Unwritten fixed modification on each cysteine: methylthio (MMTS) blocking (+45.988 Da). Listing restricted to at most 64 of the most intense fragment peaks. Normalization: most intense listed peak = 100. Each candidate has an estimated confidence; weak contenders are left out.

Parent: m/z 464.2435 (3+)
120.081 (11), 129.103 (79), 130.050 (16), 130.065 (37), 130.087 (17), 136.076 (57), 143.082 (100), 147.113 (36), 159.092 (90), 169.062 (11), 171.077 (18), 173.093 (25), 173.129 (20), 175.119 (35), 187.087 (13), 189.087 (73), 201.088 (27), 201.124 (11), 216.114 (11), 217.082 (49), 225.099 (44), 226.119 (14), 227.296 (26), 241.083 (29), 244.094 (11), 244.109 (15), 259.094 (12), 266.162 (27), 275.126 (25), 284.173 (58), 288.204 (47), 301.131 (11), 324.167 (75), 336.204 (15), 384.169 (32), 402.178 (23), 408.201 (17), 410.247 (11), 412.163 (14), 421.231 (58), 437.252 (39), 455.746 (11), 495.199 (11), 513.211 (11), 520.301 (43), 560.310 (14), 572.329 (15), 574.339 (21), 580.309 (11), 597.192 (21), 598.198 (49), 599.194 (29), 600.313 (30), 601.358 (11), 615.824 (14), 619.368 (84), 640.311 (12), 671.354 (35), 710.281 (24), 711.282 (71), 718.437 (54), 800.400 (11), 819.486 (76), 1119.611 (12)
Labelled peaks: 147.113 y1 +K; 284.173 y2 +H; 421.231 y3 +H; 520.301 y4 +V; 619.368 y5 +V; 718.437 y6 +V; 819.486 y7 +T; 410.247 y7++; 1119.611 y10 +GGW; 560.310 y10++; 143.082 b2 +AA; 129.103 y1-H2O; 130.087 y1-NH3; 266.162 y2-H2O; 615.824 y11-H2O++; 244.094 internal-EGG; 301.131 internal-GGW; 336.204 internal-VVH; 402.178 internal-GGWT; 159.092 imm(W)
Candidate sequences: {"AAEGGWTVVVHHK": "99%"}
Molecular formula: C63H95N19O17 | Precursor mass error: -4.8 ppm | Neutral mass: 1389.709 Da | Residues the ladder does not order: G4-W6

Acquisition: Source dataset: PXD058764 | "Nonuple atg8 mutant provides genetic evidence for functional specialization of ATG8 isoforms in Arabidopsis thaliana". Sample: Arabidopsis thaliana. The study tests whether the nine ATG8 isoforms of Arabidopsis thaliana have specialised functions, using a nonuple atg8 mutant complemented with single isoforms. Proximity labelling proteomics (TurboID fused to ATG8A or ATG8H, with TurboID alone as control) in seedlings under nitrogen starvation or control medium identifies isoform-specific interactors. The sample: strain: Col-0; material: seedlings, 7-day-old; extract: streptavidin pull-down of biotinylated proteins, on-bead trypsin digest. The sample was digested using trypsin. MS2 spectra: HCD, acquired on Orbitrap Exploris 480.